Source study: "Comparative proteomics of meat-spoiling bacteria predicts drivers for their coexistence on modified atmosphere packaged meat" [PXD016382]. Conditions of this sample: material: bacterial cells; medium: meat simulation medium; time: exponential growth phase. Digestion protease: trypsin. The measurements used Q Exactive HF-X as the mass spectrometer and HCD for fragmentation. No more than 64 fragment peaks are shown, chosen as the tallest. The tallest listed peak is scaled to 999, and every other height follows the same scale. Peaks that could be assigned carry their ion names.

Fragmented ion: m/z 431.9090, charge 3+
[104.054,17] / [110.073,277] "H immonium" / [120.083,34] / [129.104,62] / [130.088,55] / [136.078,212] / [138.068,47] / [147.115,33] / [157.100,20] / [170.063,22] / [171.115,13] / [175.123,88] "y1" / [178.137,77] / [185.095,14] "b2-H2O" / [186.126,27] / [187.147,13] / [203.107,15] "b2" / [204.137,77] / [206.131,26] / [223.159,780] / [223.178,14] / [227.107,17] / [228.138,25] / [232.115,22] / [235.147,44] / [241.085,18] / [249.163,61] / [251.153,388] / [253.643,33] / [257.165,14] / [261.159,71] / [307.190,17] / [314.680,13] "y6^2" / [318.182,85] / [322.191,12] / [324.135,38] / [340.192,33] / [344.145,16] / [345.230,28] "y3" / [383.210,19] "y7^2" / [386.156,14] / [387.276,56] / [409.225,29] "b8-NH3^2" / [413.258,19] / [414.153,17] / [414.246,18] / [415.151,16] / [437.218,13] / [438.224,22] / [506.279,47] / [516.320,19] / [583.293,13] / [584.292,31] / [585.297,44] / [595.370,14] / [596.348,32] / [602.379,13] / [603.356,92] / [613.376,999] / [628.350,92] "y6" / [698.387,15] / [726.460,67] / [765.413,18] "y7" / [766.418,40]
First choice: TTLNVHPADGIR
Confidence: 90%
Modified residues: none
Monoisotopic mass: 1292.6837 Da
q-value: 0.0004
Protein match: Alpha-xylosidase (CKN69_00695, A0A7Z8D148)
Observed mass: 1292.705 Da